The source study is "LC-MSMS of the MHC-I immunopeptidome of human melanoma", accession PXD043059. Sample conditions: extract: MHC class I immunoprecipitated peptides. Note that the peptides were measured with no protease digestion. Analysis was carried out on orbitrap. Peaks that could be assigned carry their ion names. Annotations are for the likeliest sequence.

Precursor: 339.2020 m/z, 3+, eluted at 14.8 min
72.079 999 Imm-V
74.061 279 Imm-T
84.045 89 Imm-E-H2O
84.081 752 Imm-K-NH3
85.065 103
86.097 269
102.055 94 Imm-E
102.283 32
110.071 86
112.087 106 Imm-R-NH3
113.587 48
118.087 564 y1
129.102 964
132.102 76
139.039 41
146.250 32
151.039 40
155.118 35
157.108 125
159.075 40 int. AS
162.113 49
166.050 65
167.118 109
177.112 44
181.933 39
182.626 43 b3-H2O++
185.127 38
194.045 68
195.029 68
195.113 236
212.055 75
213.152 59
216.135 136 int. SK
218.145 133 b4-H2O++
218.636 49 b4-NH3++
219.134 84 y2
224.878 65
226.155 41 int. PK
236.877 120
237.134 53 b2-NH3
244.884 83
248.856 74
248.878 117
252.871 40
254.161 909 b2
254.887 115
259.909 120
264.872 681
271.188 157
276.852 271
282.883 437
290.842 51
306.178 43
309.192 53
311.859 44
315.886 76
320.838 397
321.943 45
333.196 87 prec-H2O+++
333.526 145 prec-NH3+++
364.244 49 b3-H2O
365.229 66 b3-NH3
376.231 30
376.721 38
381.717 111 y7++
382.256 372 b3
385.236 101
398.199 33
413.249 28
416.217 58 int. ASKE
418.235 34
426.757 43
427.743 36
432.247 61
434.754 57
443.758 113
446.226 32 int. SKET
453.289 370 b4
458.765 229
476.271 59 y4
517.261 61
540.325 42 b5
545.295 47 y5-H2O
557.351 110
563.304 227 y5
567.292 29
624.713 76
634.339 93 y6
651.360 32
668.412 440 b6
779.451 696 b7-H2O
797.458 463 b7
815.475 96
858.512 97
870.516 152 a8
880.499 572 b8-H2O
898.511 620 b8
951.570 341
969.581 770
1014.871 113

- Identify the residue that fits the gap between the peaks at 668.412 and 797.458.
  That is a gap of 129.046, so it matches glutamate (E) (residue mass 129.043).

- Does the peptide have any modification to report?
  Nope.

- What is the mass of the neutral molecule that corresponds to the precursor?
  The expression (m/z − 1.00728) × 3 evaluates to 1014.584 Da.

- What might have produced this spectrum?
  RPKASKETV (99%)

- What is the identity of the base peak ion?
  m/z 72.079 is Imm-V: the immonium ion of valine.